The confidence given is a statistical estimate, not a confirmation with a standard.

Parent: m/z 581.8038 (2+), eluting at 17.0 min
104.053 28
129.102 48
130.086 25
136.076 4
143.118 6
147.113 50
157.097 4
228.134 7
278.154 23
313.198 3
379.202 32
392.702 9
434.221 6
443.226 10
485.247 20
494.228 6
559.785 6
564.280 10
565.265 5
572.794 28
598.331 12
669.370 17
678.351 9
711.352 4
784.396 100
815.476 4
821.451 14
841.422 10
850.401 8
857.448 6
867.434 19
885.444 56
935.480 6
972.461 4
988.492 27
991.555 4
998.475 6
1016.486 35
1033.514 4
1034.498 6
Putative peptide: GVRGDIADTMK (confident, 99%)
PTMs: none | Precursor mass error: +10.2 ppm | Backbone bonds with an ion: 8 of 10 | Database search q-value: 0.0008 | Measured neutral mass: 1161.593 Da | Peptide ends: one end was not made by the enzyme | Order not fixed by the main ion series: G1-V2, G4-D5
Ion assignments:
104.053 28 imm M
129.102 48 a2
130.086 25 y1-17
136.076 4 n/a
143.118 6 n/a
147.113 50 y1
157.097 4 b2
228.134 7 n/a
278.154 23 y2
313.198 3 b3
379.202 32 y3
392.702 9 b8^2
434.221 6 b9-18^2
443.226 10 b9^2
485.247 20 b5
494.228 6 y4
559.785 6 n/a
564.280 10 n/a
565.265 5 y5
572.794 28 precursor-18^2
598.331 12 b6
669.370 17 b7
678.351 9 y6
711.352 4 n/a
784.396 100 b8
815.476 4 n/a
821.451 14 n/a
841.422 10 n/a
850.401 8 y8
857.448 6 a9
867.434 19 b9-18
885.444 56 b9
935.480 6 n/a
972.461 4 n/a
988.492 27 y9-18
991.555 4 n/a
998.475 6 b10-18
1016.486 35 b10
1033.514 4 n/a
1034.498 6 n/a

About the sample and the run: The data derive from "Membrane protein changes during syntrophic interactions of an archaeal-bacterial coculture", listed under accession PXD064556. The study covers Nitratidesulfovibrio vulgaris str. Hildenborough and Methanococcus maripaludis S2. The sample: treatment: monoculture; material: whole cells; medium: CCMA medium, anaerobic, 37 °C; time: stationary phase. The digest was prepared with trypsin. Mass spectrometer Orbitrap Exploris 480, fragmentation HCD.